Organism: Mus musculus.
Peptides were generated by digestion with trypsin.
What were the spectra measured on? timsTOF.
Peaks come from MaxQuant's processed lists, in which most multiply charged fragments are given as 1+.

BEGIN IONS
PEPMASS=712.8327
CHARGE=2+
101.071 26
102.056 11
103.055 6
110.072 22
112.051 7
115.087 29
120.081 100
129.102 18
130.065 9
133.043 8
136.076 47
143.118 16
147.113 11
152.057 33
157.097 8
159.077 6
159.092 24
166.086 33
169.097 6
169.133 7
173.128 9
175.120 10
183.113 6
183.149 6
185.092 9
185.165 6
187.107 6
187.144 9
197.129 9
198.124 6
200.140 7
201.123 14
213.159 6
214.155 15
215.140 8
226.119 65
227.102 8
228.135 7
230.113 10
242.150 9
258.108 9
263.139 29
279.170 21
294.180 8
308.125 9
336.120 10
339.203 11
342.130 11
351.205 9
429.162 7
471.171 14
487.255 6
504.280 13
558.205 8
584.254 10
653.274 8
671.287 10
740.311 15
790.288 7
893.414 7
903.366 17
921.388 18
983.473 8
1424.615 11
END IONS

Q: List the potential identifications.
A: SPEDELSYPQLF (0.99)

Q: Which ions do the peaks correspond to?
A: y1 at 166.086, y2 at 279.170, y4 at 504.280, b2 at 185.092, b4 at 429.162, b5 at 558.205, b6 at 671.287, b8 at 921.388, y4-17 at 487.255, b6-18 at 653.274, b7-18 at 740.311, b8-18 at 903.366, a2 at 157.097, int. PQL at 339.203, int. PED at 342.130, int. PEDE at 471.171, int. PEDEL at 584.254, immonium Q at 101.071, immonium E at 102.056, immonium F at 120.081, immonium Y at 136.076